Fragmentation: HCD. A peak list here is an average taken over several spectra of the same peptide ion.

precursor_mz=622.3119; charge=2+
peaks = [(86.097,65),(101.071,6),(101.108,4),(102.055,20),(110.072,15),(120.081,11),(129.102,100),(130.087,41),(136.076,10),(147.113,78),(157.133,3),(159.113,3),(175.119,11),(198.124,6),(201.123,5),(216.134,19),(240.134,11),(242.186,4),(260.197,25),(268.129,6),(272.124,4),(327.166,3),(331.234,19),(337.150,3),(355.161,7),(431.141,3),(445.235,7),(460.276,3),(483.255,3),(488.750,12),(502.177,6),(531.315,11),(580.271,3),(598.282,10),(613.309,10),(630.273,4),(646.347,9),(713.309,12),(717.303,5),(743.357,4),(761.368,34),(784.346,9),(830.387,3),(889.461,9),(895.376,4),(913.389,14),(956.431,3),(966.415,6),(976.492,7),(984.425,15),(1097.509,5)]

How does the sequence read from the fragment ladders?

Precursor record: m/z 622.3119 | charge 2+ | neutral mass 1242.609 Da.

y ladder, starting at 19.018 for water plus a proton, read from the C-terminus:
y1 147.113: +128.095 = K
y2 260.197: +113.084 = L/I
y3 331.234: +71.037 = A
y4 460.276: +129.042 = E
y5 531.315: +71.039 = A
y7 761.368: +230.053 = possibly D + D
y8 889.461: +128.093 = K
y9 976.492: +87.031 = S
Subtracting the last y ion from MH+: 267.12 = an unresolved gap

With a proton (1.007) as the starting point, the b ladder from the N-terminus reads:
b? 268.129: +267.122 = an unresolved gap
b? 355.161: +87.032 = S
b? 483.255: +128.094 = K
b? 598.282: +115.027 = D
b? 713.309: +115.027 = D
b? 784.346: +71.037 = A
b? 913.389: +129.043 = E
b? 984.425: +71.036 = A
b? 1097.509: +113.084 = L/I
Whole peptide (MH+, less water) minus the last b ion: 128.10 = K

These singly charged ions give only part of the sequence: [267.122]SKDDAEALK. Any L could be I.

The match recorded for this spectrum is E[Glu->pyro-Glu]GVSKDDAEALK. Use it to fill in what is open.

267.122 Da is E[Glu->pyro-Glu]GV, whose residues add up to 267.122.
Its calculated mass is 1242.609 Da, and the precursor gives 1242.609.

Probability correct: 0.99
Annotation:
* 86.097 = L/I immonium
* 101.108 = K immonium
* 102.055 = E immonium
* 129.102 = y1-H2O
* 130.087 = y1-NH3
* 147.113 = y1
* 198.124 = int SK-H2O
* 216.134 = int SK
* 240.134 = a3
* 242.186 = y2-H2O
* 260.197 = y2
* 268.129 = b3
* 272.124 = int AEA
* 327.166 = a4
* 331.234 = y3
* 337.150 = b4-H2O
* 355.161 = b4
* 431.141 = int DDAE
* 445.235 = y8++
* 460.276 = y4
* 483.255 = b5
* 488.750 = y9++
* 531.315 = y5
* 580.271 = b6-H2O
* 598.282 = b6
* 613.309 = p-H2O++
* 713.309 = b7
* 743.357 = y7-H2O
* 761.368 = y7
* 784.346 = b8
* 889.461 = y8
* 895.376 = b9-H2O
* 913.389 = b9
* 956.431 = a10
* 966.415 = b10-H2O
* 976.492 = y9
* 984.425 = b10
* 1097.509 = b11